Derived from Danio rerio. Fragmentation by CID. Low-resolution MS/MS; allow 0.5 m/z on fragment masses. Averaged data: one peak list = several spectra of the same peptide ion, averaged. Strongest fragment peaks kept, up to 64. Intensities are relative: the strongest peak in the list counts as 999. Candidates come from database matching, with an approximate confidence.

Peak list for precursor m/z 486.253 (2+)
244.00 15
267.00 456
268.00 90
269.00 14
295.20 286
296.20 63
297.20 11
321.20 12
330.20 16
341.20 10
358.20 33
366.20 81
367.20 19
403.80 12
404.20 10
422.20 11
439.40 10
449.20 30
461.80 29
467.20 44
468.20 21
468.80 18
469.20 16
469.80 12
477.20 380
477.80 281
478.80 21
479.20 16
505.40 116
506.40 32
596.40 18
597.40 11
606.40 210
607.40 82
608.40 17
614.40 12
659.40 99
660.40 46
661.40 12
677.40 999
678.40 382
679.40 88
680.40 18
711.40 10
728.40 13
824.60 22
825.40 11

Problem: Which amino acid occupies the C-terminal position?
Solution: It is lysine (K).

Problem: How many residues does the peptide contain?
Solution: The peptide has 8 residues.

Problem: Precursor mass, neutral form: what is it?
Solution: Result 970.491 Da; calc: (m/z − 1.00728) × 2.

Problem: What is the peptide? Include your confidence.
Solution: FFATFNPK - almost certain

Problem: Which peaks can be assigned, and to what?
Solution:
  267.00 a2
  295.20 b2
  358.20 y3
  366.20 b3
  367.20 b3 M+1
  449.20 b4-H2O
  467.20 b4
  477.20 precursor-H2O++
  505.40 y4
  506.40 y4 M+1
  606.40 y5
  607.40 y5 M+1
  659.40 y6-H2O
  677.40 y6
  678.40 y6 M+1
  824.60 y7

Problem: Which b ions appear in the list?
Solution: b2, b3 and b4.

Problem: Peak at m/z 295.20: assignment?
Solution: The ion observed at m/z 295.20 is b2. It represents the first 2 residues (FF), charge 1+.

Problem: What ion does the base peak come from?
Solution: Assignment for m/z 677.40: y6, i.e. the last 6 residues (ATFNPK), charge 1+.